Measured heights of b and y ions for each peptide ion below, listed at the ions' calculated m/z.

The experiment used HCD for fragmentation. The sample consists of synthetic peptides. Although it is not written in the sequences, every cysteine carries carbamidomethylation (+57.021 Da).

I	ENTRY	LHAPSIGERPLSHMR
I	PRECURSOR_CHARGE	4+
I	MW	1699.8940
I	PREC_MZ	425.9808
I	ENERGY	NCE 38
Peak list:
m/z=175.119; I=569; label=y_1
m/z=222.113; I=70; label=y_3(2+)
m/z=251.150; I=999; label=b_2
m/z=306.159; I=290; label=y_2
m/z=322.187; I=470; label=b_3
m/z=370.697; I=90; label=y_6(2+)
m/z=443.218; I=160; label=y_3
m/z=448.748; I=110; label=y_7(2+)
m/z=506.272; I=120; label=b_5
m/z=530.250; I=160; label=y_4
m/z=541.780; I=859; label=y_9(2+)
m/z=598.322; I=360; label=y_10(2+)
m/z=641.838; I=849; label=y_11(2+)
m/z=643.334; I=100; label=y_5
m/z=690.364; I=180; label=y_12(2+)
m/z=740.387; I=609; label=y_6
$$$$

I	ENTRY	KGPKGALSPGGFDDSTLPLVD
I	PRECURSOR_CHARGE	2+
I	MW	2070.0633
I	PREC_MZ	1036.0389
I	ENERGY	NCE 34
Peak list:
m/z=186.124; I=20; label=b_2
m/z=233.113; I=290; label=y_2
m/z=283.176; I=60; label=b_3
m/z=346.197; I=90; label=y_3
m/z=411.271; I=100; label=b_4
m/z=443.250; I=999; label=y_4
m/z=468.293; I=20; label=b_5
m/z=475.775; I=20; label=b_11(2+)
m/z=539.330; I=80; label=b_6
m/z=549.309; I=70; label=b_12(2+)
m/z=556.334; I=80; label=y_5
m/z=606.822; I=80; label=b_13(2+)
m/z=652.414; I=240; label=b_7
m/z=664.336; I=220; label=b_14(2+)
m/z=707.852; I=90; label=b_15(2+)
m/z=739.446; I=509; label=b_8
m/z=758.376; I=160; label=b_16(2+)
m/z=814.918; I=180; label=b_17(2+)
m/z=836.499; I=50; label=b_9
m/z=863.444; I=80; label=b_18(2+)
m/z=893.520; I=50; label=b_10
m/z=919.986; I=50; label=b_19(2+)
m/z=950.542; I=60; label=b_11
m/z=969.520; I=20; label=b_20(2+)
m/z=1097.610; I=70; label=b_12
m/z=1212.637; I=40; label=b_13
m/z=1327.664; I=50; label=b_14
m/z=1628.828; I=20; label=b_17
$$$$

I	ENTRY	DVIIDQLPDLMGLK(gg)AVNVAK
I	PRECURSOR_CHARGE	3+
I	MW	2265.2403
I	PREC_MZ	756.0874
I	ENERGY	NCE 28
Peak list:
m/z=147.113; I=30; label=y_1
m/z=215.103; I=559; label=b_2
m/z=218.150; I=60; label=y_2
m/z=317.218; I=30; label=y_3
m/z=328.187; I=629; label=b_3
m/z=431.261; I=90; label=y_4
m/z=441.271; I=100; label=b_4
m/z=507.309; I=60; label=y_9(2+)
m/z=530.330; I=50; label=y_5
m/z=556.298; I=40; label=b_5
m/z=601.367; I=110; label=y_6
m/z=629.371; I=30; label=y_11(2+)
m/z=684.356; I=50; label=b_6
m/z=735.411; I=999; label=y_13(2+)
m/z=791.953; I=310; label=y_14(2+)
m/z=797.440; I=70; label=b_7
m/z=843.505; I=80; label=y_7
m/z=855.982; I=110; label=y_15(2+)
m/z=913.496; I=659; label=y_16(2+)
m/z=956.589; I=30; label=y_8
m/z=970.038; I=609; label=y_17(2+)
m/z=1013.610; I=250; label=y_9
m/z=1026.580; I=110; label=y_18(2+)
m/z=1144.651; I=130; label=y_10
m/z=1257.735; I=30; label=y_11
m/z=1372.762; I=40; label=y_12
m/z=1469.814; I=370; label=y_13
$$$$